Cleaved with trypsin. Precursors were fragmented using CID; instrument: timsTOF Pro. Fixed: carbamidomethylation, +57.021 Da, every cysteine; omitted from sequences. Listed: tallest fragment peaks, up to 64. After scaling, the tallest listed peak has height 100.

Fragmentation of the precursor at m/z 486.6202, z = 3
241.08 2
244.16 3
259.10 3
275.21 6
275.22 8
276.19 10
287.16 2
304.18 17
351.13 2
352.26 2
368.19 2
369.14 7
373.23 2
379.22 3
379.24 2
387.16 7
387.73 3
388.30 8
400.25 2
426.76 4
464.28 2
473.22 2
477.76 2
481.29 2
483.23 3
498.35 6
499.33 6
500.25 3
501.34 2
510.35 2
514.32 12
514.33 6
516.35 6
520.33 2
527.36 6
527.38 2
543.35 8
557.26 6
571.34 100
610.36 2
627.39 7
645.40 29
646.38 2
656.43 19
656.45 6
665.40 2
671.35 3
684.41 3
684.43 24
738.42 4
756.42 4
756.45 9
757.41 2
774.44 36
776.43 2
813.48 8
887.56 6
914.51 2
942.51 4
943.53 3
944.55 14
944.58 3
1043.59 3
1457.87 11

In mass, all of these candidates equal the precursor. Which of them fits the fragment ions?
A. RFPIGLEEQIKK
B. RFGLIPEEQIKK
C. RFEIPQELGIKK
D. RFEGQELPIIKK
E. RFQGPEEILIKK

Choice A (RFPIGLEEQIKK). Matches among the b and y ions: 12 for A, 9 for B, 3 for C, 3 for D and 3 for E.

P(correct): 99%
Marked peaks:
int EE-H2O: 241.08
int EE: 259.10
y2: 275.21
a2: 276.19
b2-NH3: 287.16
b2: 304.18
int EEQ-H2O: 369.14
a3: 373.23
int EEQ: 387.16
y3: 388.30
y4-H2O: 498.35
y4-NH3: 499.33
b4: 514.32
y4: 516.35
a5: 543.35
b5: 571.34
y5-H2O: 627.39
y5: 645.40
a6: 656.43
b6: 684.41
y6-H2O: 756.42
y6-NH3: 757.41
y6: 774.44
b7: 813.48
a8: 914.51
b8: 942.51
y8: 944.55
precursor: 1457.87